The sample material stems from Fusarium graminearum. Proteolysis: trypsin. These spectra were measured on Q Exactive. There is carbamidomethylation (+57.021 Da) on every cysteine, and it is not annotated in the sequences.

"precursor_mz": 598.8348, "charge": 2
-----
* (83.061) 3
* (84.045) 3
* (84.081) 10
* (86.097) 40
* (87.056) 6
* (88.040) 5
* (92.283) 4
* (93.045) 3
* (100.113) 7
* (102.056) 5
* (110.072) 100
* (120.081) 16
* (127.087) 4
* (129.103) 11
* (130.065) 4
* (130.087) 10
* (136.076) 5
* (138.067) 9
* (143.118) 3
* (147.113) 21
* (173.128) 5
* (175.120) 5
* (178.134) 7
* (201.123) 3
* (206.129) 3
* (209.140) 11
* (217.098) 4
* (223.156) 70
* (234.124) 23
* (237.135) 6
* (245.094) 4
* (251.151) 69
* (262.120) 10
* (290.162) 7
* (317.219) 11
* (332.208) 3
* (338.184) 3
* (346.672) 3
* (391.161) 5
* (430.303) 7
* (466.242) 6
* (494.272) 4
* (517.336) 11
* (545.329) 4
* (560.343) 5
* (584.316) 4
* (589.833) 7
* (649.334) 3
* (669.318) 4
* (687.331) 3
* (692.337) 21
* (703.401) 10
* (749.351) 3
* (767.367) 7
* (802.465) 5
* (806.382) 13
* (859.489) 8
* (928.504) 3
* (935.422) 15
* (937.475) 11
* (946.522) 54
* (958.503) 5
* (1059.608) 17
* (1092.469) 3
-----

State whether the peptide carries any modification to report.
No, none.

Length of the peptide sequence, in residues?
Number of residues: 12.

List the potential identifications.
HLSGVGESLGIK
Certainty: almost certain, 99%

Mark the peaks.
147.113 = y(1); 317.219 = y(3); 430.303 = y(4); 517.336 = y(5); 703.401 = y(7); 802.465 = y(8); 859.489 = y(9); 946.522 = y(10); 1059.608 = y(11); 251.151 = b(2); 338.184 = b(3); 494.272 = b(5); 767.367 = b(8); 937.475 = b(10); 129.103 = y(1)-H2O; 130.087 = y(1)-NH3; 928.504 = y(10)-H2O; 223.156 = a(2); 589.833 = p-H2O 2+; 173.128 = int LS-CO; 201.123 = int LS; 84.045 = imm(E-H2O); 84.081 = imm(K-NH3); 86.097 = imm(L/I); 102.056 = imm(E); 110.072 = imm(H)
Apparently also in the isolation window: NFENPESGFR [z=2] - 175.120 = y(1); 262.120 = b(2); 391.161 = b(3); 466.242 = y(4); 692.337 = y(6); 806.382 = y(7); 935.422 = y(8)